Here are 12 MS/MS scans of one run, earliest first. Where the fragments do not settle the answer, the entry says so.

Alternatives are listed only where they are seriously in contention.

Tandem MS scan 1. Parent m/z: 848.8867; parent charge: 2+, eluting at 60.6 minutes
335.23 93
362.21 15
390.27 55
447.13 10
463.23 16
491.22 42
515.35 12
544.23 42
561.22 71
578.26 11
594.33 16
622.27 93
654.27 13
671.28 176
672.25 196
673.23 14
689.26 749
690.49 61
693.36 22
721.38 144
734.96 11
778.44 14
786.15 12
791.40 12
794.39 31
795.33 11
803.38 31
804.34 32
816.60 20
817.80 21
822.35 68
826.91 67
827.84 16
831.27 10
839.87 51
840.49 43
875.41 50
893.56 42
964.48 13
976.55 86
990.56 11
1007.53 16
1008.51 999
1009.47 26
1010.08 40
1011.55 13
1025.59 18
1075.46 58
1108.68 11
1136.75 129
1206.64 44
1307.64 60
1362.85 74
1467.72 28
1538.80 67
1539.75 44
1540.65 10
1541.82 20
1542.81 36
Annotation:
y2 335.23
y4 561.22
y5 689.26
y8 976.55
y9 1075.46
y10 1206.64
y11 1307.64
b1 390.27
b2 491.22
b3 622.27
b4 721.38
b5 822.35
b6 893.56
b7 1008.51
b8 1136.75
b10 1362.85
y4-NH3 544.23
y5-H2O 671.28
y5-NH3 672.25
a4 693.36
a5 794.39
prec-H2O²⁺ 839.87
y5-NH3 M+1 673.23
b7 M+1 1009.47
Possible peptides:
1. [TMT6plex]-C[Carbamidomethyl]TMVTADQPEC[Carbamidomethyl]R (prob. 0.99)
Backbone bonds with an ion: 9 of 11 | Organism: Paratrimastix pyriformis

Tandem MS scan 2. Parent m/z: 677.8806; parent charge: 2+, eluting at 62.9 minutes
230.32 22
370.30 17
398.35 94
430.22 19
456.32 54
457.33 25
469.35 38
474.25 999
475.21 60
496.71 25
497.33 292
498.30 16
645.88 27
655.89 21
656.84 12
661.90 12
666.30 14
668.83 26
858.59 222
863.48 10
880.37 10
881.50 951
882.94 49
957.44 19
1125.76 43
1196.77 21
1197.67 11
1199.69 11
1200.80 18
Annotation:
y4 474.25
y8 858.59
b2 398.35
b3 497.33
b7 881.50
y4-H2O 456.32
b7-H2O 863.48
a2 370.30
a3 469.35
prec-H2O²⁺ 668.83
y4 M+1 475.21
b3 M+1 498.30
Possible peptides:
1. [TMT6plex]-PAVPATDPTTR (prob. 0.90)
Backbone bonds with an ion: 3 of 10

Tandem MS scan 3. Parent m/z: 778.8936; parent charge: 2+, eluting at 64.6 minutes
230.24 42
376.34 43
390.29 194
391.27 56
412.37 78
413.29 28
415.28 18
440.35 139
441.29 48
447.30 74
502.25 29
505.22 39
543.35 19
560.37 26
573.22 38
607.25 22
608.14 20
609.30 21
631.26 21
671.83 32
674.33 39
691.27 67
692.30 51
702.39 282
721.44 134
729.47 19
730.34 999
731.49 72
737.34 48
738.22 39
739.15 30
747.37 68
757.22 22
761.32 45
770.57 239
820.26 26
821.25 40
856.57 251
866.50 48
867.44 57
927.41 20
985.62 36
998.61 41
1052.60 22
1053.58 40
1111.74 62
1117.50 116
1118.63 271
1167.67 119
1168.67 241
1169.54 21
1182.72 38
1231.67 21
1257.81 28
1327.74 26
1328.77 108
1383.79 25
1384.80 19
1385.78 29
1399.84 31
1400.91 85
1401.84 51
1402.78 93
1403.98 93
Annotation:
y4 390.29
y5 505.22
y7 691.27
y11 1117.50
b2 440.35
b5 737.34
b6 866.50
b8 1052.60
b9 1167.67
y7-NH3 674.33
a2 412.37
y4 M+1 391.27
b2 M+1 441.29
Possible peptides:
1. [TMT6plex]-PLPAEEGEDGTGR (prob. 0.99)
Backbone bonds with an ion: 5 of 12 | Organism: Paratrimastix pyriformis

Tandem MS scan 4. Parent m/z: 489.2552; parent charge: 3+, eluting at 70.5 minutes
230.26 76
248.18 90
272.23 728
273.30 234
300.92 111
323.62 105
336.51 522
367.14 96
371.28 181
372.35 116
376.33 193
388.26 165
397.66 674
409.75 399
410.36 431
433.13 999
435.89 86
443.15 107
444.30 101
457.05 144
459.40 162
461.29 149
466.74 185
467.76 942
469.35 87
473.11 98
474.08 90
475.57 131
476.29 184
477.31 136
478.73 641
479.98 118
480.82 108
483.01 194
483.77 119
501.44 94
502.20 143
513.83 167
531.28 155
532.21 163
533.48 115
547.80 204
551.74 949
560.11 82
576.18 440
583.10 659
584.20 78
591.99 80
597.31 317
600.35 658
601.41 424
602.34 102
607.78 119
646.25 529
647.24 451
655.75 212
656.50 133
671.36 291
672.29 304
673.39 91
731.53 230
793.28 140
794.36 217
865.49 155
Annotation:
y2 272.23
y3 371.28
y4 531.28
y5 646.25
y5²⁺ 323.62
y6 793.28
y6²⁺ 397.66
y7²⁺ 433.13
b2 388.26
b4 600.35
b5 671.36
b5²⁺ 336.51
b6²⁺ 409.75
b3-H2O 469.35
Possible peptides:
1. [TMT6plex]-GTVIAM[Oxidation]DC[Carbamidomethyl]VPR as its M+2 isotope (prob. 0.90)
Backbone bonds with an ion: 7 of 10 | Organism: Paratrimastix pyriformis

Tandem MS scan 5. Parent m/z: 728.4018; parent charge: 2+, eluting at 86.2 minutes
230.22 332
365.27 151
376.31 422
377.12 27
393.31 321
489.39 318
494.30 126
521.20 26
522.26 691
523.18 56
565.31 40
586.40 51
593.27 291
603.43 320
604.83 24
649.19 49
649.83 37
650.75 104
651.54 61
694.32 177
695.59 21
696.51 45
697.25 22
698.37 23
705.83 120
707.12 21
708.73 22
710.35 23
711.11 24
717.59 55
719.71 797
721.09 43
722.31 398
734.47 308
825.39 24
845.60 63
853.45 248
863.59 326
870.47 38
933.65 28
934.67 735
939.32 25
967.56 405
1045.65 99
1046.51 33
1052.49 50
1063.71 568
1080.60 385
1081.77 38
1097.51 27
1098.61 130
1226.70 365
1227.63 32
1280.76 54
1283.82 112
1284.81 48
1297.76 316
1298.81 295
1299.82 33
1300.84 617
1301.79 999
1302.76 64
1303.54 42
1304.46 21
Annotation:
y1 376.31
y2 489.39
y3 603.43
y4 734.47
y5 863.59
y6 934.67
y7 1063.71
b1 393.31
b2 522.26
b3 593.27
b4 722.31
b5 853.45
b6 967.56
b7 1080.60
y3-NH3 586.40
y5-H2O 845.60
y7-H2O 1045.65
a1 365.27
a2 494.30
a3 565.31
a4 694.32
prec-H2O²⁺ 719.71
y1 M+1 377.12
b2 M+1 523.18
b7 M+1 1081.77
Possible peptides:
1. [TMT6plex]-YQ[Deamidated]AEMNLK[TMT6plex] (prob. 0.99)
Backbone bonds with an ion: 7 of 7 | Organism: Paratrimastix pyriformis

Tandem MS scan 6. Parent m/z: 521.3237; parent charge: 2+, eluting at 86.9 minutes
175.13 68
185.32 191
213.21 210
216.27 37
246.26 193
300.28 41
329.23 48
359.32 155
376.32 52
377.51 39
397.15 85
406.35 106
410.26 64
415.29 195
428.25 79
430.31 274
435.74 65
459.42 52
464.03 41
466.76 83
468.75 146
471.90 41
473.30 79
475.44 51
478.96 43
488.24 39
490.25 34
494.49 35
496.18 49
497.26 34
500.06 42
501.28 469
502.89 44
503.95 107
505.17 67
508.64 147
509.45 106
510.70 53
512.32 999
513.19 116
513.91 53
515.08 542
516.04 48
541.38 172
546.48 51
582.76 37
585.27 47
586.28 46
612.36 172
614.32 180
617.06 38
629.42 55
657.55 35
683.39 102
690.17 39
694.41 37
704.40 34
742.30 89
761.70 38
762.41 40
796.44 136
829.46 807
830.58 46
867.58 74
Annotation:
y1 175.13
y2 246.26
y3 359.32
y4 430.31
y5 501.28
y6 614.32
y7 742.30
y8 829.46
y8²⁺ 415.29
b2 213.21
b3 300.28
b4 428.25
b5 541.38
b6 612.36
b7 683.39
b8 796.44
b9 867.58
y8-H2O²⁺ 406.35
b4-H2O 410.26
prec-H2O²⁺ 512.32
y8 M+1 830.58
Possible peptides:
1. VLSQLAALAR (prob. 0.99)
Backbone bonds with an ion: 8 of 9 | Organism: Paratrimastix pyriformis

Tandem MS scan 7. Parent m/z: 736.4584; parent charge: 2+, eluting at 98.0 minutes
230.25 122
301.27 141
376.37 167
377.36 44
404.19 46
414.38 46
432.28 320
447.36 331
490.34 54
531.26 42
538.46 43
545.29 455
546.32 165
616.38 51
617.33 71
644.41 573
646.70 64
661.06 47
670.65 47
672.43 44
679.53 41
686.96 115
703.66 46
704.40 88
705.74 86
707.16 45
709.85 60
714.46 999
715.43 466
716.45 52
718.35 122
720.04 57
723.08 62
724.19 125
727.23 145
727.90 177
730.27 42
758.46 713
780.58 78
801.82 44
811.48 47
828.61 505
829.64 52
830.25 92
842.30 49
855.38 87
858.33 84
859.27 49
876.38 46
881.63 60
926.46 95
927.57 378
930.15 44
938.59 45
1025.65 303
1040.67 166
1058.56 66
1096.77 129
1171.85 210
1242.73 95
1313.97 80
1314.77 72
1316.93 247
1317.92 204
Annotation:
y1 376.37
y2 447.36
y4 617.33
y5 714.46
y6 828.61
y7 927.57
y8 1040.67
y9 1171.85
b1 301.27
b2 432.28
b3 545.29
b4 644.41
b5 758.46
b6 855.38
b7 926.46
b8 1025.65
b9 1096.77
y6-NH3 811.48
b2-H2O 414.38
a2 404.19
a4 616.38
prec-H2O²⁺ 727.23
y1 M+1 377.36
y5 M+1 715.43
y6 M+1 829.64
Possible peptides:
1. [TMT6plex]-AMLVNPAVAK[TMT6plex] (prob. 0.99)
Backbone bonds with an ion: 9 of 9 | Organism: Paratrimastix pyriformis

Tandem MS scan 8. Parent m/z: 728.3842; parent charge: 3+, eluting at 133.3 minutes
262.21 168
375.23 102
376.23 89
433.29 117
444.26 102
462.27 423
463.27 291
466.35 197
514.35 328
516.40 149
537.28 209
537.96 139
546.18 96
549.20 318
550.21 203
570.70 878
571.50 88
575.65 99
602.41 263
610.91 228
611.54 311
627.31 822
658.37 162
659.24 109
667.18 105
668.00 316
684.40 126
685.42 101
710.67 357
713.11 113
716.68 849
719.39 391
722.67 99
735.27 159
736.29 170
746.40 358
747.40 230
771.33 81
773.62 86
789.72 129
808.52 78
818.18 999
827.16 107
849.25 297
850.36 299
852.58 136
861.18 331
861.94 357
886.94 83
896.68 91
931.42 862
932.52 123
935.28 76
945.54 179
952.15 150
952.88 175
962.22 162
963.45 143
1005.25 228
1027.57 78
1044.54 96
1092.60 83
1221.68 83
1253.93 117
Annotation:
y2 262.21
y3 375.23
y4 462.27
y5 549.20
y6 735.27
y7 850.36
y8 963.45
y9 1092.60
y12²⁺ 719.39
b2 444.26
b4 602.41
b6 746.40
b10²⁺ 610.91
b13²⁺ 818.18
b14²⁺ 861.18
b17²⁺ 1005.25
b9-H2O²⁺ 537.28
b11-H2O²⁺ 658.37
b14-H2O²⁺ 852.58
prec-H2O³⁺ 722.67
Possible peptides:
1. [TMT6plex]-TLASGSPTFEIN[Deamidated]WSSLSR (prob. 0.65)
2. [TMT6plex]-TLASGSPTFEINWSSLSR as its M+1 isotope (prob. 0.20)
The 1 Da shift has two readings: isotope or deamidation.
Organism: Paratrimastix pyriformis

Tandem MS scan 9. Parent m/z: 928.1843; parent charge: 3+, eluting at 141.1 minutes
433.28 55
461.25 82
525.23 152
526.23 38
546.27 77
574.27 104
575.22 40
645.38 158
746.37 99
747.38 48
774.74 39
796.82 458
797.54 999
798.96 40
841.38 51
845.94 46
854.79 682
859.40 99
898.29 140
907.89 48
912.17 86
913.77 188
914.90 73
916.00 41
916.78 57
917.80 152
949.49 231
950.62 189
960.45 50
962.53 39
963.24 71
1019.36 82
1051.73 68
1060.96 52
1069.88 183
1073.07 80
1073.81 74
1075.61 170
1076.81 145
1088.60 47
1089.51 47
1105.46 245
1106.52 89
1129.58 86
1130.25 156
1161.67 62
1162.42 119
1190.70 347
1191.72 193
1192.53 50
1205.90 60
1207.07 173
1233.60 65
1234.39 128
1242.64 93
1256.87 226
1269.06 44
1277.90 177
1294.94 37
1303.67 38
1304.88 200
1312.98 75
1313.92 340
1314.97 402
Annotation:
y5 525.23
y9 949.49
y14²⁺ 796.82
y15²⁺ 854.79
y16²⁺ 912.17
y17²⁺ 962.53
y18²⁺ 1019.36
y19²⁺ 1069.88
y21²⁺ 1161.67
y23²⁺ 1233.60
b3 461.25
b4 574.27
b5 645.38
b6 746.37
b7 859.40
b8 960.45
b9 1075.61
b10 1190.70
b11 1303.67
b15²⁺ 917.80
b18²⁺ 1073.07
b19²⁺ 1129.58
b21²⁺ 1207.07
b23²⁺ 1304.88
y10-NH3 1088.60
b7-H2O 841.38
a3 433.28
a4 546.27
y10 or y20²⁺ 1105.46
y5 M+1 526.23
b4 M+1 575.22
b6 M+1 747.38
b10 M+1 1191.72
Possible peptides:
1. [TMT6plex]-SGSIATLTDDLC[Carbamidomethyl]TLRPTIIPGVPR (prob. 0.99)
Backbone bonds with an ion: 15 of 23 | Organism: Paratrimastix pyriformis

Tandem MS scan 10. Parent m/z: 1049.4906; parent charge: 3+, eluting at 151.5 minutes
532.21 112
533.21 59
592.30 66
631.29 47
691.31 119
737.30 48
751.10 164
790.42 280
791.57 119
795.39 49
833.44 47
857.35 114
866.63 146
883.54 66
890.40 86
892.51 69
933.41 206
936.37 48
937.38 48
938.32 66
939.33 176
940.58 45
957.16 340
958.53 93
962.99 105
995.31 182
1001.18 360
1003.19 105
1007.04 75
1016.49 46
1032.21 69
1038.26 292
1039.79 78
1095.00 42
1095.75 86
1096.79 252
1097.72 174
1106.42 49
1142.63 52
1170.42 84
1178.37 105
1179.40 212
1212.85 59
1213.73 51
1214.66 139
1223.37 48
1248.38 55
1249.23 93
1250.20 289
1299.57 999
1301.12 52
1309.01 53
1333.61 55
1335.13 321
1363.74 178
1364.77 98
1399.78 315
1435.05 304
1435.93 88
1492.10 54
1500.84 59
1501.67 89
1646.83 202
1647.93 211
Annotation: nothing assigned
Possible peptides: no peptide assigned

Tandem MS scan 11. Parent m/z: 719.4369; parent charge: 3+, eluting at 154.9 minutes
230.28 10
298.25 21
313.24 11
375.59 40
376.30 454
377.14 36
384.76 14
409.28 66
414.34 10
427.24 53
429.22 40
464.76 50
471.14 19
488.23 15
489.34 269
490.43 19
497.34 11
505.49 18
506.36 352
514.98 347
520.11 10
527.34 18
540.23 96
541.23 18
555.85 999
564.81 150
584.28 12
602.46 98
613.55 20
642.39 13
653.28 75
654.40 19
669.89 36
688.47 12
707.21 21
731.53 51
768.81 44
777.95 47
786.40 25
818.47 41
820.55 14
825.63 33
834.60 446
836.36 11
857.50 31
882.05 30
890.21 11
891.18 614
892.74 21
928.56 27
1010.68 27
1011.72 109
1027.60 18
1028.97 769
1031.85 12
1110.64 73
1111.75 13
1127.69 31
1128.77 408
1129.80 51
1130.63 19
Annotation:
y1 376.30
y2 489.34
y3 602.46
y4 731.53
y5 818.47
y8 1127.69
b6 786.40
b7 857.50
b8 928.56
b8²⁺ 464.76
b10 1128.77
b12²⁺ 669.89
b14²⁺ 777.95
b15²⁺ 834.60
b16²⁺ 891.18
y7-H2O 1010.68
y7-NH3 1011.72
b9-H2O²⁺ 506.36
b15-H2O²⁺ 825.63
b16-H2O²⁺ 882.05
y7²⁺ or b9²⁺ 514.98
b10²⁺ or y8²⁺ 564.81
y1 M+1 377.14
y2 M+1 490.43
b10 M+1 1129.80
Possible peptides:
1. [TMT6plex]-LALDSGAATVPLSELLK[TMT6plex] (prob. 0.99)
Backbone bonds with an ion: 10 of 16 | Organism: Paratrimastix pyriformis

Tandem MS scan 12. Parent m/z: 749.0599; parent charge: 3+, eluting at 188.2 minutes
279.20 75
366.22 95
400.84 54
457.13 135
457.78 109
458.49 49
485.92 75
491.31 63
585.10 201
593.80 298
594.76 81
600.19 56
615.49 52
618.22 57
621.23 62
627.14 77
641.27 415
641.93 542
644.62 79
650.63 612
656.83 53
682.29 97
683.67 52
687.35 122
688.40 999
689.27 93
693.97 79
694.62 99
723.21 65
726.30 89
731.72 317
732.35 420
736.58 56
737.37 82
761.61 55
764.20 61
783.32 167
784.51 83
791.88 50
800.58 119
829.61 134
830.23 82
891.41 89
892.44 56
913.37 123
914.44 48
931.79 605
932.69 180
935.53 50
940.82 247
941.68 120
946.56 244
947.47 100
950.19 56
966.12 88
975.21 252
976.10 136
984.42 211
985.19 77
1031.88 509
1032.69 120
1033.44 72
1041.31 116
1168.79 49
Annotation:
y2 279.20
y3 366.22
y6 726.30
y7 783.32
y8 946.56
b5 687.35
b6 800.58
b7 913.37
b10²⁺ 593.80
b11²⁺ 650.63
b12²⁺ 732.35
b15²⁺ 891.41
b16²⁺ 940.82
b17²⁺ 984.42
b11-H2O²⁺ 641.27
b16-H2O²⁺ 931.79
b17-H2O²⁺ 975.21
b18-H2O²⁺ 1031.88
y7 M+1 784.51
b7 M+1 914.44
y8 M+1 947.47
Possible peptides:
1. [TMT6plex]-AGDTILIGDTLYGC[Carbamidomethyl]TVSLF (prob. 0.90)
Backbone bonds with an ion: 10 of 18 | Organism: Paratrimastix pyriformis

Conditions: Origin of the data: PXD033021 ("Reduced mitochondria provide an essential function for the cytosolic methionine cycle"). Sampled organism(s): Paratrimastix pyriformis. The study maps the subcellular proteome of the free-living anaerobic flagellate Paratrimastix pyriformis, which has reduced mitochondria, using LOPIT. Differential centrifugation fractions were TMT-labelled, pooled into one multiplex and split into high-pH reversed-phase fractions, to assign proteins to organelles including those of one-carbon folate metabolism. Experimental condition: material: cells; tmt channels: differential centrifugation subcellular fractions (LOPIT). Protein digestion was performed with trypsin. Acquired on Orbitrap Fusion with CID. Fragment m/z values are accurate only to about 0.5.